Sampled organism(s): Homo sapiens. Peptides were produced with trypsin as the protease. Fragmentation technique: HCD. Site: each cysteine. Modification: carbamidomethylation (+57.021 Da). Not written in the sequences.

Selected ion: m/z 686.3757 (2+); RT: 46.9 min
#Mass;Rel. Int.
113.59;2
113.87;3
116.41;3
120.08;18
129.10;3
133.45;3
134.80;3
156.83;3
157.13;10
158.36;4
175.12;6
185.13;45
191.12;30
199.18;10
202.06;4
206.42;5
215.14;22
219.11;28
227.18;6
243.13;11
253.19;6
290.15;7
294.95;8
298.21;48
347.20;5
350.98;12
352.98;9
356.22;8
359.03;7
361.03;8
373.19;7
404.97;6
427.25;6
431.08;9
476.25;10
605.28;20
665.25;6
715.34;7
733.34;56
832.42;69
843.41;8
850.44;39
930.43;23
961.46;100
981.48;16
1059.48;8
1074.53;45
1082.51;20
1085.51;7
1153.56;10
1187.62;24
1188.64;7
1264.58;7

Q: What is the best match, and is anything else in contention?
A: {"LALLEVQEETAR": "99%"}

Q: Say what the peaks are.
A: 157.13 = a2+; 175.12 = y1+; 185.13 = b2+; 199.18 = internal LL-CO; 215.14 = internal LE-CO; 227.18 = internal LL; 243.13 = internal LE; 298.21 = b3+; 347.20 = y3+; 356.22 = internal LLE; 427.25 = internal ALLE; 476.25 = y4+; 605.28 = y5+; 715.34 = y6-H2O+; 733.34 = y6+; 832.42 = y7+; 961.46 = y8+; 1074.53 = y9+; 1187.62 = y10+

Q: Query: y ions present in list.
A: y1, y3, y4, y5, y6, y7, y8, y9 and y10.